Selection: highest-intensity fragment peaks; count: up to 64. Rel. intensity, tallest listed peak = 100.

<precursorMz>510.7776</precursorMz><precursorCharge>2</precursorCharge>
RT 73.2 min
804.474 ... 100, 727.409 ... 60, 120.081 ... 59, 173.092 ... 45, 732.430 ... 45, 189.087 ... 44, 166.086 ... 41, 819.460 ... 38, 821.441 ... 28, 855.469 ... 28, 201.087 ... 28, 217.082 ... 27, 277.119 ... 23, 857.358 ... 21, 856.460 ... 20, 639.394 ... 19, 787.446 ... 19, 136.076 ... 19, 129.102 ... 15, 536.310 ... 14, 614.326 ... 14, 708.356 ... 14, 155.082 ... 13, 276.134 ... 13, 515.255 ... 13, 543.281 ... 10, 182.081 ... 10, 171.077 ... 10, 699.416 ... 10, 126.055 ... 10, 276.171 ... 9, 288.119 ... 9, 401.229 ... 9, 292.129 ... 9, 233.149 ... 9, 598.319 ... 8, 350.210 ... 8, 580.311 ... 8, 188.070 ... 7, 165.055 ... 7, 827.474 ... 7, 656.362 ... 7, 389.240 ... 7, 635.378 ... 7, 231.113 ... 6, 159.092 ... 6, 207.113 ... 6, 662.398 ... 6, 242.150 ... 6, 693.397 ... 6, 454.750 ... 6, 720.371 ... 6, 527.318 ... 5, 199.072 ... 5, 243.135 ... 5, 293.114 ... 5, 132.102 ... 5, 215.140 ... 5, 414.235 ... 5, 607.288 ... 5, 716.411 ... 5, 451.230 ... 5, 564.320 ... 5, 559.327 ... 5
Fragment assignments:
y7	804.474
b7	727.409
Imm-F	120.081
int(EA-CO)	173.092
a2	189.087
y1	166.086
b8	855.469
int(EA)	201.087
b2	217.082
y2-NH3	277.119
y7-NH3	787.446
b6	614.326
y2-H2O	276.134
b5	515.255
a7	699.416
b3	288.119
a8	827.474
y5	662.398
int(LQ)	242.150
b2-H2O	199.072
y6-NH3	716.411
Potential peptides: {"SEAARVLQF": "99%"}
Calculated mass: 1019.5400 Da
Share of listed intensity explained: 55%
Backbone bonds with an ion: 7 of 8
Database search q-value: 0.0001
Residues the ladder does not order: S1-E2

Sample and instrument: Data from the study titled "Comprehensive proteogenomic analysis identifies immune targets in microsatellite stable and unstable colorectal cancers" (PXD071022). Sample origin: Homo sapiens. The sample: material: primary tumor tissue (sigmoid colon); clinical group: colon adenocarcinoma; extract: HLA class I peptides (W6/32 immunoprecipitation). The peptides went into the measurement without being digested by a protease. Tandem mass spectra were obtained on Orbitrap Ascend.